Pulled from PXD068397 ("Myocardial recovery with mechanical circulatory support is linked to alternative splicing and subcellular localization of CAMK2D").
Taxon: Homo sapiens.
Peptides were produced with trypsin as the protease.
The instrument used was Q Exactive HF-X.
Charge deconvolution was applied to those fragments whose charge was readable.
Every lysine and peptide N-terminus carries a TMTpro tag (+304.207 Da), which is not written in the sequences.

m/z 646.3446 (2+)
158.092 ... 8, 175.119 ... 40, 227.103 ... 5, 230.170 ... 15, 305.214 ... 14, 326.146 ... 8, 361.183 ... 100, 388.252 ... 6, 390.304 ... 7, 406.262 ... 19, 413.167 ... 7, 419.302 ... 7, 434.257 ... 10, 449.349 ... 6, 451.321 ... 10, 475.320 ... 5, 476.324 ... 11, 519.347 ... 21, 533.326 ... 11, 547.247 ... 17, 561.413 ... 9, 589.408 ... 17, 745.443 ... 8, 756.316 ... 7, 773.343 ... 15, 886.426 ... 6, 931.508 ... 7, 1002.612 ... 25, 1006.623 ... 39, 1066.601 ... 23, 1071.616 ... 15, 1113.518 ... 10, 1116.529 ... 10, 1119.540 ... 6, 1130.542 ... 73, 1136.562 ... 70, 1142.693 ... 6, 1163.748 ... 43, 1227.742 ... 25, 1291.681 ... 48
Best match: TLPEADGER (confident, 99%)
PTMs: only the fixed ones | Molecular formula: C48[13C]7H91N13[15N]2O20 | Precursor error: +0.5 ppm | Matched intensity: 40% | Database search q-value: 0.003 | Protein match: Alpha-actinin-2 (ACTN2, P35609) | Species: Homo sapiens | Precursor neutral mass: 1290.675 Da | Residues the ladder does not order: P3-E4, A5-D6, G7-E8
Annotated peaks: [(175.119, "y1 +R"), (361.183, "y3 +GE"), (547.247, "y5 +AD"), (773.343, "y7 +PE"), (886.426, "y8 +L"), (406.262, "b1 +T"), (519.347, "b2 +L"), (745.443, "b4 +PE"), (931.508, "b6 +AD"), (158.092, "y1-NH3"), (756.316, "y7-NH3"), (1291.681, "prec"), (413.167, "internal PEAD"), (305.214, "tag ion")]